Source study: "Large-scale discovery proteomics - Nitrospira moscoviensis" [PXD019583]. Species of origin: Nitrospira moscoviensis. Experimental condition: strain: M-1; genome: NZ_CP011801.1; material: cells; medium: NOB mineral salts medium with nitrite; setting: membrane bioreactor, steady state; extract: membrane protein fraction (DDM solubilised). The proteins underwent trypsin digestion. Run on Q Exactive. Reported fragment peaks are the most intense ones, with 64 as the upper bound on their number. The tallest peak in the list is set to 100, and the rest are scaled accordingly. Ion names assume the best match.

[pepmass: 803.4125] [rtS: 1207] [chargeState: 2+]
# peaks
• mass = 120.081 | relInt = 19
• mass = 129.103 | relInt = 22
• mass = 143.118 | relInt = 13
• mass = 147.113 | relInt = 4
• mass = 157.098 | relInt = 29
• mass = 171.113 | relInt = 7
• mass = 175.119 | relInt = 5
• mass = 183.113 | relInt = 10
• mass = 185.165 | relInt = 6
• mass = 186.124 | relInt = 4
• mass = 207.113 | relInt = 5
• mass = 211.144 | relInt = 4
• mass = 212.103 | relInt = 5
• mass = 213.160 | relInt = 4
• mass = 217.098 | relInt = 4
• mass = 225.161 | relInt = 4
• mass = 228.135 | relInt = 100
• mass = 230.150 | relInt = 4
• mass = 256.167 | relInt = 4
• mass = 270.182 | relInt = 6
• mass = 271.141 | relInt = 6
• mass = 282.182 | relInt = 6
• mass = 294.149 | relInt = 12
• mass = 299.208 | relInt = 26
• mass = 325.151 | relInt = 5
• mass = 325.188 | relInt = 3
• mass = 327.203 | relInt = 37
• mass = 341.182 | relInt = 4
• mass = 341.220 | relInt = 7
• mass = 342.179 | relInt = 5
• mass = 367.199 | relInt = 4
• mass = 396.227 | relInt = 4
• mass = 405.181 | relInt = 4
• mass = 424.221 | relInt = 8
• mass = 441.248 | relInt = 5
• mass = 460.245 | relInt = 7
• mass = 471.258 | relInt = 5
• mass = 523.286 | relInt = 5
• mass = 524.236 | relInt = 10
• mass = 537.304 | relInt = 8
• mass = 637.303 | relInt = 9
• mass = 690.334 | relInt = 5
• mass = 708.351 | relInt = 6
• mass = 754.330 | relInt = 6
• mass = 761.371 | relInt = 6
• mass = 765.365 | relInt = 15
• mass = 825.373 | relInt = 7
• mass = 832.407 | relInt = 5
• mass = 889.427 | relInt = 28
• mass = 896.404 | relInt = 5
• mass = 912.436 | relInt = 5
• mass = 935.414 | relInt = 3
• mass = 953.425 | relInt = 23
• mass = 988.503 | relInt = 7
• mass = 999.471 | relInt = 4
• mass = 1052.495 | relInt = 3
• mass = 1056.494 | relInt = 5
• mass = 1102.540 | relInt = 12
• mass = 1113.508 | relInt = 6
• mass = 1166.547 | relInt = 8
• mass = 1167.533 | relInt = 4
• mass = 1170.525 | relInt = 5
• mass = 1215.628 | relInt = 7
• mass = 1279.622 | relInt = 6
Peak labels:
- 147.113: y1
- 294.149: y2
- 524.236: y4
- 754.330: y6
- 825.373: y7
- 896.404: y8
- 953.425: y9
- 1052.495: y10
- 1166.547: y11
- 1279.622: y12
- 157.098: b2
- 228.135: b3
- 327.203: b4
- 230.150: y2-CH4SO
- 405.181: y3-H2O
- 460.245: y4-CH4SO
- 690.334: y6-CH4SO
- 761.371: y7-CH4SO
- 832.407: y8-CH4SO
- 889.427: y9-CH4SO
- 935.414: y9-H2O
- 988.503: y10-CH4SO
- 1102.540: y11-CH4SO
- 1215.628: y12-CH4SO
- 537.304: b6-NH3
- 129.103: a2
- 299.208: a4
- 143.118: internal VA-CO
- 171.113: internal VA
- 185.165: internal VI-CO
- 213.160: internal VI
- 270.182: internal VAV
- 271.141: internal NVG
- 342.179: internal NVGA
Candidate: GVAVINVGAATETEM(ox)K - 0.99
PTMs: oxidation on M15
Chemical formula: C67H116N18O25S
Backbone bonds with an ion: 12 of 15
From protein: Chaperonin GroEL (groEL, A0A0K2G9S5)
Position in protein: 374-389
Protein's organism: Nitrospira moscoviensis
Measured neutral mass: 1604.810 Da